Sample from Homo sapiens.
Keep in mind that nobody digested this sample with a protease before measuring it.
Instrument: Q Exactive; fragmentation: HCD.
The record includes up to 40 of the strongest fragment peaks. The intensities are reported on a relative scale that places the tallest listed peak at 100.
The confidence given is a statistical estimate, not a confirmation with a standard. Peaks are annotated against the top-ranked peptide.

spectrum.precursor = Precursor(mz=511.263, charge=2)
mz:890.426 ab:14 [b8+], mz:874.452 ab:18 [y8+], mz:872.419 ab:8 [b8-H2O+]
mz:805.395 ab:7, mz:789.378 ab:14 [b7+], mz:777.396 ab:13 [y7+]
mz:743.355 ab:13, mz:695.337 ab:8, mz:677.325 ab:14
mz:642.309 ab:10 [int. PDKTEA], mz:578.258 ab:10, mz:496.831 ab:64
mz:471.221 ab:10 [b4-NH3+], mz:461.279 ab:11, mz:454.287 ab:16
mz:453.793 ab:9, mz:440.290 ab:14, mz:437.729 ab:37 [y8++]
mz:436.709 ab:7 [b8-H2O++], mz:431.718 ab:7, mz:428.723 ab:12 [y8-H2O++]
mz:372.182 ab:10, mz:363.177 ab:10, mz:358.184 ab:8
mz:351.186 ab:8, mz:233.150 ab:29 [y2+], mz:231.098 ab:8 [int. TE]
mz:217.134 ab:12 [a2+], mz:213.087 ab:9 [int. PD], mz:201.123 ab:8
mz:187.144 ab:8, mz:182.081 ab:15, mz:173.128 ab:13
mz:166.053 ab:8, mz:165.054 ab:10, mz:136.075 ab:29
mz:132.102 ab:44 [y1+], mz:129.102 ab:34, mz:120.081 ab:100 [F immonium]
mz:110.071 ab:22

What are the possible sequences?
FPDKTEATI
Reliability: 98%

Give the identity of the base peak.
The m/z 120.081 peak is F immonium, meaning the immonium ion of phenylalanine.

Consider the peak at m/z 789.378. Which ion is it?
The peak at m/z 789.378 is assigned to b7+, which represents the first 7 residues (FPDKTEA), charge 1+.